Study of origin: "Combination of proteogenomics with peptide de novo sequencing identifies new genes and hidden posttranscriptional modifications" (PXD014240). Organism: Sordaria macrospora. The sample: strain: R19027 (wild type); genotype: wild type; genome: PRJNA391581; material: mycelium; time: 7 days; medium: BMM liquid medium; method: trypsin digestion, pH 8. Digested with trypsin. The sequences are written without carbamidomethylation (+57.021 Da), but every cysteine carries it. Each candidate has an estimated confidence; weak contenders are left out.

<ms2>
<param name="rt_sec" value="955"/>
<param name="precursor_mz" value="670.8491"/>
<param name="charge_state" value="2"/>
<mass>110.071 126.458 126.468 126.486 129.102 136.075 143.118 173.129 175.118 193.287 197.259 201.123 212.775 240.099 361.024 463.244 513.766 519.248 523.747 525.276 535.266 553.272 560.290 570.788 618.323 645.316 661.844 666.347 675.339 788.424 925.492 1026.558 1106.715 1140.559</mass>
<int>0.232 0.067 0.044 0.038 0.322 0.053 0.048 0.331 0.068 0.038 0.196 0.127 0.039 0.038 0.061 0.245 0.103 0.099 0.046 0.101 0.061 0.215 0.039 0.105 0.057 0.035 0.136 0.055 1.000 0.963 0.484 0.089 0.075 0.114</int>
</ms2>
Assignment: SINTHLGVEQSR, near certain, 99%
PTMs: none
Formula: C55H93N19O20
Monoisotopic mass: 1339.6844 Da
Intensity explained: 79%
Backbone bonds with an ion: 8 of 11
From protein: non-specific serine/threonine protein kinase (SMACR_01363, A0A8S8ZYD9)
Location: 184-195
Taxon: Sordaria macrospora
Precursor neutral mass: 1339.684 Da
Peak assignments:
175.118  y1
519.248  y4
618.323  y5
675.339  y6
788.424  y7
925.492  y8
463.244  y8(2+)
513.766  y9(2+)
1140.559  y10
570.788  y10(2+)
201.123  b2
553.272  b5
666.347  b6
535.266  b5-H2O
173.129  a2
525.276  a5
661.844  parent-H2O(2+)
110.071  H immonium